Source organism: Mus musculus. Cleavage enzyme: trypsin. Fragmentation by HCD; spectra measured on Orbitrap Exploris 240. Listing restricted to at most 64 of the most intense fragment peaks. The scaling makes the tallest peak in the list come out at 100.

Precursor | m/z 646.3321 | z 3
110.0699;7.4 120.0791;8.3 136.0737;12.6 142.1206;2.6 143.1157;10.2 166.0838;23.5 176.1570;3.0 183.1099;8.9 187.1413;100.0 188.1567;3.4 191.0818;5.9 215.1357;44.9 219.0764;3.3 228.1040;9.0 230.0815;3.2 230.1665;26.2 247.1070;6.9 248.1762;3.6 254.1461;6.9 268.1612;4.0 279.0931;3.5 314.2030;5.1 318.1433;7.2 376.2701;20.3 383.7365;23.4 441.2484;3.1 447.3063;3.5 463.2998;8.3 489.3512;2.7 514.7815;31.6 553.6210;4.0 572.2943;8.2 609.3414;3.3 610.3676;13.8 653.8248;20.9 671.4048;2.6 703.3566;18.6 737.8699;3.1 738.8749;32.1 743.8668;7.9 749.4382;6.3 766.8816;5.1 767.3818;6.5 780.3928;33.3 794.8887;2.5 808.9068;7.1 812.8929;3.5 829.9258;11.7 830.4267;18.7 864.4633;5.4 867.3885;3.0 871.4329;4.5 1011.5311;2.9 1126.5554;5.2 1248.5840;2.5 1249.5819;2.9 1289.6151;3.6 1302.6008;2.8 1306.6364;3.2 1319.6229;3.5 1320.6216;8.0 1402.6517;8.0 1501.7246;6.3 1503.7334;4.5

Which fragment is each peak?
ion	m/z
imm. F	120.0791
imm. Y	136.0737
a2	187.1413
int. M[Oxidation]A-CO	191.0818
b2	215.1357
int. M[Oxidation]A	219.0764
cleaved tag	230.1665
int. VM[Oxidation]	247.1070
int. YD	279.0931
b3	314.2030
int. VM[Oxidation]A	318.1433
y1	376.2701
y4++	383.7365
y5++	441.2484
y2	463.2998
y6++	514.7815
y7++	572.2943
y3	610.3676
y8++	653.8248
y9++	703.3566
y10++	738.8749
y4-NH3	749.4382
y5-NH3	864.4633
y6-NH3	1011.5311
y7-NH3	1126.5554
y8-NH3	1289.6151
y8	1306.6364

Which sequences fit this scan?
TLVM[Oxidation]AVYDFDRFSK[TMT6plex]
Confidence in the match: 0.99
Alternatives: none